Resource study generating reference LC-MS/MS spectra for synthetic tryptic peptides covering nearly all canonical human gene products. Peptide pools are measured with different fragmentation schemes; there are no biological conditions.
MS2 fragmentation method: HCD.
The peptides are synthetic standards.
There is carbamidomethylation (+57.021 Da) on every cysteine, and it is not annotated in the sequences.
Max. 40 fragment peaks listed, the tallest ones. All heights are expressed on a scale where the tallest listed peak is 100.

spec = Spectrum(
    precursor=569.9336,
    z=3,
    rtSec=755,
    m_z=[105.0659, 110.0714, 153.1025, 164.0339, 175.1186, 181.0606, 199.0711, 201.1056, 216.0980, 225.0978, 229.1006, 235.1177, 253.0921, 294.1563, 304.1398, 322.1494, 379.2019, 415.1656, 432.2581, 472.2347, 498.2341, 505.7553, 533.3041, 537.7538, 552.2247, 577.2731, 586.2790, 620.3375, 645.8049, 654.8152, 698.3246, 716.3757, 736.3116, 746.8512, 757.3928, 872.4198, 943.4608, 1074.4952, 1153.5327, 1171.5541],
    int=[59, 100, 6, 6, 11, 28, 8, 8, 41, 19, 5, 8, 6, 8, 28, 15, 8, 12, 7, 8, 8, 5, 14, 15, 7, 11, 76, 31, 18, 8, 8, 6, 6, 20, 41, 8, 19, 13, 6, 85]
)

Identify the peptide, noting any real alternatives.
SQPSHPMADHSTTGVR 0.99

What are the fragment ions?
110.0714 imm. H | 175.1186 y1 | 199.0711 b2-NH3 | 201.1056 int PM-CO | 216.0980 b2 | 225.0978 int SH | 229.1006 int PM | 235.1177 int HP | 253.0921 int DH | 304.1398 int PSH-H2O | 322.1494 int PSH | 379.2019 y7^2+ | 415.1656 int PMAD | 432.2581 y4 | 472.2347 y9^2+ | 498.2341 y14^3+ | 533.3041 y5 | 537.7538 y10^2+ | 552.2247 int PMADH | 577.2731 y11-H2O^2+ | 586.2790 y11^2+ | 620.3375 y6 | 645.8049 y12-H2O^2+ | 654.8152 y12^2+ | 698.3246 y13^2+ | 746.8512 y14^2+ | 757.3928 y7 | 872.4198 y8 | 943.4608 y9 | 1074.4952 y10 | 1153.5327 y11-H2O | 1171.5541 y11